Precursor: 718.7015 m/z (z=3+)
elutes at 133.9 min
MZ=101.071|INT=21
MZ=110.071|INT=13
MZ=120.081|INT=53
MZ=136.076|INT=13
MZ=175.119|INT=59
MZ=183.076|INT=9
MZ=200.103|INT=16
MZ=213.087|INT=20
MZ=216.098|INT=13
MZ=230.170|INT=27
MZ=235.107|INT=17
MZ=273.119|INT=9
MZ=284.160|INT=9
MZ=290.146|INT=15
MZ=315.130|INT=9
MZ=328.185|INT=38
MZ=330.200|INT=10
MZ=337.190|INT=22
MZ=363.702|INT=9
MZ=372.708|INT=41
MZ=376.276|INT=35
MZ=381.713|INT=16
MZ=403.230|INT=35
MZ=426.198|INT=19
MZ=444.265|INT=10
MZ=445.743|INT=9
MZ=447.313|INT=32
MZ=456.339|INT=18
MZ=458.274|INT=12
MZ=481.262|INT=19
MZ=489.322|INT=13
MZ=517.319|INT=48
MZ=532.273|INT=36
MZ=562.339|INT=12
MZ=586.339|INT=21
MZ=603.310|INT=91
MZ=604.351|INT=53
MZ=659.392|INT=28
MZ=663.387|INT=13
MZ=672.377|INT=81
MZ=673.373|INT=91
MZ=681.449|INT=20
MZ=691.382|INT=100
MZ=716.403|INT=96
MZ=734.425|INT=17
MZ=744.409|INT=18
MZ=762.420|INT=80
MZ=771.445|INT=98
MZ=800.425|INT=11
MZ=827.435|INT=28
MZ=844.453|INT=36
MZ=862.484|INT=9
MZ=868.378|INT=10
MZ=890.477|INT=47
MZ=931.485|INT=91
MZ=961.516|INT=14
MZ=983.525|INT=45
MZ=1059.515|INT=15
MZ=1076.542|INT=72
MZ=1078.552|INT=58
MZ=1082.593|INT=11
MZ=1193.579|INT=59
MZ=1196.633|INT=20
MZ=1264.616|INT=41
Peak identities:
- 691.38: b5
- 673.37: b5-H2O
- 603.31: y5
- 931.49: y8
- 762.42: b6
- 1076.54: b9
- 175.12: y1
- 1193.58: y10
- 1078.55: y9
- 604.35: b4
- 120.08: imm. F
- 517.32: b3
- 890.48: b7
- 1264.62: y11
- 844.45: y7
- 532.27: y4
- 403.23: y3
- 230.17: whole tag
- 101.07: imm. Q
- 586.34: b4-H2O
- 744.41: b6-H2O
- 734.43: a6
- 235.11: internal-FS
- 200.10: internal-AQ
- 290.15: y2
- 1059.52: b9-NH3
- 961.52: b8
- 663.39: a5
- 216.10: internal-SQ
- 489.32: a3
- 862.48: a7
- 273.12: y2-NH3
- 315.13: internal-QAD
Call: [TMT6plex]-SSLSSAQADFSQLAELDR
Estimated confidence: 99%
Mods: a TMT 6/10/11-plex tag on the N-terminus
Elemental formula: C88[13C]4H149N24[15N]O34
Cleavages seen: 14 of 17
Protein: Spectrin alpha, non-erythrocytic 1 (SPTAN1, A0ABI8AFI9)
Taxon: Felis catus
Observed mass: 2153.083 Da

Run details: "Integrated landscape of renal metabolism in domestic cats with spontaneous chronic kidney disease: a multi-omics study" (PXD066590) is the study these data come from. The sample originates from Felis catus. Recorded for this sample: material: kidney medulla. The peptides result from digestion with trypsin. MS/MS acquired on Orbitrap Fusion Lumos.